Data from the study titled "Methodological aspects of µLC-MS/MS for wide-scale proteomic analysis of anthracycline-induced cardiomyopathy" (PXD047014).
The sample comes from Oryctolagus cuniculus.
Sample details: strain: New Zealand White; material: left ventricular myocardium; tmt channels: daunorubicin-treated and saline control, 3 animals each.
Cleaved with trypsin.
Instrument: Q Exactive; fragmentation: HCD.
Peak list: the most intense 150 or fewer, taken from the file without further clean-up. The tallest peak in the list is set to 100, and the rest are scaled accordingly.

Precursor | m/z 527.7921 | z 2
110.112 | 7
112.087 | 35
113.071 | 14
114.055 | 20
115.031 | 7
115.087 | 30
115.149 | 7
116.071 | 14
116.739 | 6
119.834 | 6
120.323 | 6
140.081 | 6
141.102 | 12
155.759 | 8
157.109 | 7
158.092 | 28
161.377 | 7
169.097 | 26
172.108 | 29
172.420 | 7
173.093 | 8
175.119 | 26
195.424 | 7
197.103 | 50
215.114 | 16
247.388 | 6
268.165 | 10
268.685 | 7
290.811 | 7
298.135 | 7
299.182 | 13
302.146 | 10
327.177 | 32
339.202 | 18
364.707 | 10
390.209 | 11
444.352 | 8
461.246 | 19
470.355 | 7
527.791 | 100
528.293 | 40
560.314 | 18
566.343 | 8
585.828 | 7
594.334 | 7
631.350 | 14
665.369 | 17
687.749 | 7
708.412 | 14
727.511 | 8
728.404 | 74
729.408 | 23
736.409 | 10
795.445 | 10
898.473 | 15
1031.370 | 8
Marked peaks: {"175.119": "y1", "390.209": "y4", "461.246": "y5", "560.314": "y6", "631.350": "y7", "728.404": "y8", "364.707": "y8++", "114.055": "b1", "327.177": "b3", "594.334": "b6", "665.369": "b7", "736.409": "b8", "157.109": "y1-H2O", "158.092": "y1-NH3", "215.114": "y2-NH3", "302.146": "y3-NH3", "299.182": "a3", "566.343": "a6", "708.412": "a8", "527.791": "prec++", "141.102": "int. PA-CO", "169.097": "int. PA", "268.165": "int. PAV", "339.202": "int. PAVA", "112.087": "immonium R-NH3", "528.293": "prec++ isotope", "729.408": "y8 isotope"}
Matches:
#1 [Acetyl]-AGRPAVAASGR, probability 0.99
Modified residues: acetylation on the N-terminus; Intensity explained: 66%; Cleavages seen: 8 of 10; Source protein: Cytochrome b-c1 complex subunit 7 (LOC100337966, A0A5F9DPU5)